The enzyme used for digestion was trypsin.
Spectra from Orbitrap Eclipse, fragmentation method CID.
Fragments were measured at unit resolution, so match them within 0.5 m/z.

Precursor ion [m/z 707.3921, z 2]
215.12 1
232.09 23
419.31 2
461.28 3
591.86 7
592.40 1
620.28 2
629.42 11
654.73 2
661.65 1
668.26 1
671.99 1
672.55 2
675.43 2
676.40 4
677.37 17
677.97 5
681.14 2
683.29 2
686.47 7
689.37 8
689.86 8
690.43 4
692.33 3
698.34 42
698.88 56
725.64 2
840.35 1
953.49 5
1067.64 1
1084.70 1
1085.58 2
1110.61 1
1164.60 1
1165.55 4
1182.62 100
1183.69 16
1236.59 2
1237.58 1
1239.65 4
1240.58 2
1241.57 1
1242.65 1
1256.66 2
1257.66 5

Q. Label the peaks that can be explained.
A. 232.09 (y2 +GR); 953.49 (y9); 461.28 (b1 +(tmtpro)-R); 1067.64 (b7); 1182.62 (b8 +D); 591.86 (b8^2+); 1239.65 (b9 +G); 1164.60 (b8-H2O); 1165.55 (b8-NH3); 698.34 (precursor-H2O^2+); 1183.69 (b8 isotope); 1240.58 (b9 isotope)

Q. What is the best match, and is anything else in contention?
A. (tmtpro)-RLSYSVGDGR
Match probability: 0.99
Close rivals: none in contention

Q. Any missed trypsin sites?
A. 1 missed, following R1.

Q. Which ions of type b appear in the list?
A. b1, b7, b8 and b9.

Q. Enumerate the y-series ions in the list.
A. y2 and y9.